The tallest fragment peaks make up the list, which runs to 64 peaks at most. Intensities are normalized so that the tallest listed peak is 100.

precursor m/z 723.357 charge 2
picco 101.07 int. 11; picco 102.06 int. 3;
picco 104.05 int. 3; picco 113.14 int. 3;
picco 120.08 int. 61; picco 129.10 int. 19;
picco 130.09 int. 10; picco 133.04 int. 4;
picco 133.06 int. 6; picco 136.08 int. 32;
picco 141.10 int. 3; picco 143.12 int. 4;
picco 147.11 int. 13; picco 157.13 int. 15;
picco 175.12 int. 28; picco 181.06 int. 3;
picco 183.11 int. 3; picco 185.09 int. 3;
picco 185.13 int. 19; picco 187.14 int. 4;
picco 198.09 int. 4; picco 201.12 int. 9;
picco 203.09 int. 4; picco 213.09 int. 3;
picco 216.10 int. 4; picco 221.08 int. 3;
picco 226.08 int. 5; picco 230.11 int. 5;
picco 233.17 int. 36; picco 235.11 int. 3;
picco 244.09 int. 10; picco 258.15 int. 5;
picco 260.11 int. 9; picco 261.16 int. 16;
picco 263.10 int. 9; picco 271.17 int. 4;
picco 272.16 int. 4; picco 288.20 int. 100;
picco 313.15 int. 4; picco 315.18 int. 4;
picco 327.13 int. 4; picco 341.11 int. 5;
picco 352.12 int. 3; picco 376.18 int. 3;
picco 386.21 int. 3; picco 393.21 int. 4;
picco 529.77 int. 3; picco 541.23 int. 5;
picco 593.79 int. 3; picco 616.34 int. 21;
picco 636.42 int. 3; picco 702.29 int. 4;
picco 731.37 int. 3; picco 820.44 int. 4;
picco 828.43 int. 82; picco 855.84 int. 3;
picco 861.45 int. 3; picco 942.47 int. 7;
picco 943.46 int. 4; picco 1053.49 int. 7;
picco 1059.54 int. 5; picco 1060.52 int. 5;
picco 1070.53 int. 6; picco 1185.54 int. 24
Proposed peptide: IFDQNPDNVDIR (confidence 0.99)
Modifications: none; Molecular formula: C62H96N18O22; Bond coverage: 8 of 11; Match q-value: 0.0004; Precursor neutral mass: 1444.699 Da
Assigned peaks: 288.20 = y2; 828.43 = y7; 120.08 = imm(F); 233.17 = a2; 175.12 = y1; 1185.54 = y10; 616.34 = y5; 261.16 = b2; 101.07 = imm(Q); 244.09 = int(DQ); 263.10 = int(FD); 942.47 = y8; 1053.49 = y9-NH3; 1070.53 = y9; 541.23 = int(PDNVD); 327.13 = int(NPD); 216.10 = int(DQ-CO); 271.17 = y2-NH3; 213.09 = int(PD); 185.09 = int(PD-CO); 731.37 = y6; 376.18 = b3; 386.21 = y3-NH3

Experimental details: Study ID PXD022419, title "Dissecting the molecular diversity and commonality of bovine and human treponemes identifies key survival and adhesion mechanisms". Experimental condition: organism: Treponema sp. T19; material: cell pellet. Proteolysis was carried out with trypsin. Spectra from Q Exactive.